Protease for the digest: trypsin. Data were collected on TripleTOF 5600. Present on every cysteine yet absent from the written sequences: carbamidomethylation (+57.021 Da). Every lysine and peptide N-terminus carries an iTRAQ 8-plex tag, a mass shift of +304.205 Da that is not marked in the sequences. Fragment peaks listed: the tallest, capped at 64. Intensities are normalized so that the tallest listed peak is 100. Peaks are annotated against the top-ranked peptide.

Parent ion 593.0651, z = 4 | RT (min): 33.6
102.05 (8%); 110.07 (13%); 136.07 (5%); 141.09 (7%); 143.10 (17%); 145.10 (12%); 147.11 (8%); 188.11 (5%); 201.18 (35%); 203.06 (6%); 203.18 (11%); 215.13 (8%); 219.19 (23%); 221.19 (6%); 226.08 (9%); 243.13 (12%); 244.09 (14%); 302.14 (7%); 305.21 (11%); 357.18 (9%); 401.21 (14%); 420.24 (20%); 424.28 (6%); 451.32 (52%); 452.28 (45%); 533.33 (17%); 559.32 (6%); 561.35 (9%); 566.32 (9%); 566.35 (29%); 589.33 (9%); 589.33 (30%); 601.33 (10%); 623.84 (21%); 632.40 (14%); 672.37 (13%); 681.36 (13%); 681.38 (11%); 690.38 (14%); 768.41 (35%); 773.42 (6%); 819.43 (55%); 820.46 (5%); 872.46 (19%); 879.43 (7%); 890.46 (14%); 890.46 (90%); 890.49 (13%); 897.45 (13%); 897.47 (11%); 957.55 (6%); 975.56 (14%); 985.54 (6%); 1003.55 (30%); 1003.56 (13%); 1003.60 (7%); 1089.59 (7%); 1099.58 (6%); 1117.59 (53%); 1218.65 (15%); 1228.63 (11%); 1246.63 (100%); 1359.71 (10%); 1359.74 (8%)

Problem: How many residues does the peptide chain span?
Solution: Residue count: 15.

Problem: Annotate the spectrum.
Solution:
226.08  int(NE-H2O)
243.13  int(EL)
244.09  int(NE)
302.14  int(TEA)
305.21  tag ion
357.18  int(LNE)
401.21  b4-H2O++
424.28  a1
451.32  y1
452.28  b1
561.35  a2
566.35  y2
589.33  b2
672.37  b3-H2O
681.38  y3
690.38  b3
768.41  y4
819.43  b4
872.46  b5-H2O
879.43  y5-H2O
890.46  b5
897.45  y5
975.56  a6
985.54  b6-H2O
1003.55  b6
1089.59  a7
1099.58  b7-H2O
1117.59  b7
1218.65  a8
1228.63  b8-H2O
1246.63  b8
1359.71  b9

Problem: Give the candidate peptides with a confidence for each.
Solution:
1) FHTEALNELLESDDK, high, 99%

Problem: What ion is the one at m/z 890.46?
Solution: m/z 890.46, ion b5, the first 5 residues (FHTEA), charge 1+.

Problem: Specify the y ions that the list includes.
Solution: y1, y2, y3, y4 and y5.

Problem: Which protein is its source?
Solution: eRF1/Pelota-like N-terminal domain-containing protein (Ahy_A05g022579, A0A445D0X9), residues 262 to 276; number of other genes with the same peptide: 3.

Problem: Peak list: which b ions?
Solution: b1, b2, b3, b4, b5, b6, b7, b8 and b9.